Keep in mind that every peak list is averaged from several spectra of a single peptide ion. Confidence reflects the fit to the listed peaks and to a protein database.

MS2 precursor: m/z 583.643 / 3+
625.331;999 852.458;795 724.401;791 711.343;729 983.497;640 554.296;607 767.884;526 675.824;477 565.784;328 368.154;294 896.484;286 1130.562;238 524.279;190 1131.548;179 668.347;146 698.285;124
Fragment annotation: 554.296 y4, 625.331 y5, 724.401 y6, 852.458 y7, 983.497 y8, 1130.562 y9, 565.784 y9++, 675.824 y11++, 711.343 y12++, 767.884 y13++, 368.154 int. GYF, 1131.548 y9 iso1
Proposed peptide: TLLAGYFMQVAHLER (very strong, 99%)
Chemical formula: C80H125N21O21S
Calculated monoisotopic mass: 1747.9080 Da
Bonds covered: 9 of 14

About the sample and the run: The biological source of the sample is Zea mays. Fragmented using CID.